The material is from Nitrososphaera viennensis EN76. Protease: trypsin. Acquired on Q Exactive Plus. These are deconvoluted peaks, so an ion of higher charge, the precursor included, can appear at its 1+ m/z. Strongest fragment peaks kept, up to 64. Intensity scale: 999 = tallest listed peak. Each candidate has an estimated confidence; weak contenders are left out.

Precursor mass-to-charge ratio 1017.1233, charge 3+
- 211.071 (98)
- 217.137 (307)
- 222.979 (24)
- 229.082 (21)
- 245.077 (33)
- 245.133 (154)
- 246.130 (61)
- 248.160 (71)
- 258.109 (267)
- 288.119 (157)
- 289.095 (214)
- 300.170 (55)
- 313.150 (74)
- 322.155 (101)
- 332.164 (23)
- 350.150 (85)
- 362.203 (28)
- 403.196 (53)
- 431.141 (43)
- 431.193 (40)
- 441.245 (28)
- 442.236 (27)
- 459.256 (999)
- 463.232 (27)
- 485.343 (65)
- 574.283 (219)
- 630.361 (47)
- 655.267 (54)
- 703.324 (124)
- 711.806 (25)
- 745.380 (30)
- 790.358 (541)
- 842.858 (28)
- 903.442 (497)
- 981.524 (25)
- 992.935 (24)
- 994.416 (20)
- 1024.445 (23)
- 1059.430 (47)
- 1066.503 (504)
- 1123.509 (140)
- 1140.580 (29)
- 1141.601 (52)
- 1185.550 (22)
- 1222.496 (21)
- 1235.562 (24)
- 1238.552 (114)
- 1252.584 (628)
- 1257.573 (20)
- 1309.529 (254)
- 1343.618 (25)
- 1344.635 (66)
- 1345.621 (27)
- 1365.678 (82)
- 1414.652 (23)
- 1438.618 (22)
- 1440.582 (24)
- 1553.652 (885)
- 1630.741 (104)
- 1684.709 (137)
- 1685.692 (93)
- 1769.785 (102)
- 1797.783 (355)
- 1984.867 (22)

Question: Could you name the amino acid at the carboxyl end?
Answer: K (lysine).

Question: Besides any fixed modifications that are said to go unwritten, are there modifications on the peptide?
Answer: No reportable modification.

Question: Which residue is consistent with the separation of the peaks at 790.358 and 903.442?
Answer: The residue mass of leucine or isoleucine (L/I) is 113.084, which matches the gap of 113.084.

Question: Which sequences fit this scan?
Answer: MISYGNRSDVDEADMIWYLSEDPNTK - 0.99

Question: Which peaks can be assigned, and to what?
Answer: 248.160 (y2) | 362.203 (y3) | 459.256 (y4) | 574.283 (y5) | 703.324 (y6) | 790.358 (y7) | 903.442 (y8) | 1066.503 (y9) | 1252.584 (y10) | 1365.678 (y11) | 245.133 (b2) | 332.164 (b3) | 1024.445 (b9) | 1123.509 (b10) | 1238.552 (b11) | 1438.618 (b13) | 1553.652 (b14) | 1684.709 (b15) | 842.858 (b15(2+)) | 1797.783 (b16) | 441.245 (y4-18) | 442.236 (y4-17) | 1235.562 (y10-17) | 217.137 (a2) | 1769.785 (a16) | 245.077 (internal DE) | 300.170 (internal IW) | 313.150 (internal PNT) | 322.155 (internal WY-28) | 350.150 (internal WY) | 431.141 (internal DEAD) | 431.193 (internal ADMI) | 463.232 (internal IWY)

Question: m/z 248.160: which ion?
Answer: m/z 248.160: y2, the last 2 residues (TK), charge 1+.

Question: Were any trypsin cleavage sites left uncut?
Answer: 1 (after R7).

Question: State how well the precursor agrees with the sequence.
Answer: Taking 1017.1233 as the calculated m/z, the error equals 0.0 ppm.

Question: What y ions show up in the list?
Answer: y2, y3, y4, y5, y6, y7, y8, y9, y10 and y11.